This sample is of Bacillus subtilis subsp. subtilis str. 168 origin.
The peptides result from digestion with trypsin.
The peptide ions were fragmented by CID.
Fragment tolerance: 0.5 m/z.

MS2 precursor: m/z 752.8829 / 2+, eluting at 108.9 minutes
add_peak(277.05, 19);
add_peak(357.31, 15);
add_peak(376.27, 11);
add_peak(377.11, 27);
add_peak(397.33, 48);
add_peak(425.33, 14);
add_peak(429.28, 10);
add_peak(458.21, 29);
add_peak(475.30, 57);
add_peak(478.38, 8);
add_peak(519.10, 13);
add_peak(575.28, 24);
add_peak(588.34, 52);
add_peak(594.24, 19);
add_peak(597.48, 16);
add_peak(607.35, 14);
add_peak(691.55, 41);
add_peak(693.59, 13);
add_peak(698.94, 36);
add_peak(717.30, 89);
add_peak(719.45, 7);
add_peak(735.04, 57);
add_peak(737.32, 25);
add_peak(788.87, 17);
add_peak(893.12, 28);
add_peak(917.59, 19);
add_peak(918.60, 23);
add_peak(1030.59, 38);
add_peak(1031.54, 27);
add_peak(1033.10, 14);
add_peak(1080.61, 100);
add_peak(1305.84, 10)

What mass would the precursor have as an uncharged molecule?
(m/z − 1.00728) × 2 = 1503.751 Da.

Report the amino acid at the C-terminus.
Residue: lysine (K).

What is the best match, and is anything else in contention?
(-17.03)-QEAIYETVLQAEK (confidence 99%)

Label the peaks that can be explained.
- 1080.61: y9
- 717.30: b6
- 475.30: y4
- 588.34: b5 or y5
- 397.33: a4
- 1030.59: b9
- 458.21: y4-NH3
- 1031.54: b9+i
- 917.59: y8
- 597.48: y10²⁺
- 425.33: b4

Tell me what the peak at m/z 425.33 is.
The annotation at m/z 425.33 is b4, which stands for the first 4 residues (QEAI), charge 1+.

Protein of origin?
Putative dipeptidase YkvY (ykvY, O31689), residues 247 to 259.